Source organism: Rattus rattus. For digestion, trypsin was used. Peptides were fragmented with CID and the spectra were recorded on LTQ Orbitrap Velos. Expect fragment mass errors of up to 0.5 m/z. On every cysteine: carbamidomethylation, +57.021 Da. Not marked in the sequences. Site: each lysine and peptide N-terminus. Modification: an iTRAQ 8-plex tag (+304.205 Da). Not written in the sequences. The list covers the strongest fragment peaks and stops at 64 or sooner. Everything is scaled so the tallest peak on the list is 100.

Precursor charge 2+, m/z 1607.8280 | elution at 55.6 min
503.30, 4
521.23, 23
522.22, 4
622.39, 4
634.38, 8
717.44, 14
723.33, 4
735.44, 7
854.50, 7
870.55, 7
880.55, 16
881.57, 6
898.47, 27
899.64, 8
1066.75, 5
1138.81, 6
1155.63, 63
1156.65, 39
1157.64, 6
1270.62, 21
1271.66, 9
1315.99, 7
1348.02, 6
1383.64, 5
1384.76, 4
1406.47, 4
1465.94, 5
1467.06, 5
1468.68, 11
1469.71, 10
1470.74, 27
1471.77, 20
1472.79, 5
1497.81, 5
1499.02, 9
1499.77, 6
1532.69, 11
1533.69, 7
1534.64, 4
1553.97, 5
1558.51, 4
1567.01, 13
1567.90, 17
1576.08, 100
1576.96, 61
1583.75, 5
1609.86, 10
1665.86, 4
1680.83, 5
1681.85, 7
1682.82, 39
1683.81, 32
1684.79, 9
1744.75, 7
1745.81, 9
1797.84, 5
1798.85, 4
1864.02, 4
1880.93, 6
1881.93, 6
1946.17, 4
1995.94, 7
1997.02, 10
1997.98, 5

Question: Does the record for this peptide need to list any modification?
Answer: Yes. Modification list: oxidation on M10.

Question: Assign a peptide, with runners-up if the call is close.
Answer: TDITYPAGFM[Oxidation]DVISIDKTGENFR
Certainty: 99%

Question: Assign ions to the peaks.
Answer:
1155.63  y7
1682.82  y12
1156.65  y7 iso1
1683.81  y12 iso1
1470.74  y10
898.47  b5
521.23  b2
1270.62  y8 or b9
1471.77  y10 iso1
880.55  b5-H2O
717.44  b4-H2O
1532.69  b11
634.38  b3
735.44  b4
870.55  a5
1533.69  b11 iso1
1744.75  b13
881.57  b5-H2O iso1
1583.75  y11
1383.64  y9
1797.84  y13
503.30  b2-H2O
1798.85  y13 iso1
522.22  b2 iso1
723.33  y6
1665.86  y12-NH3
1384.76  y9 iso1
622.39  y5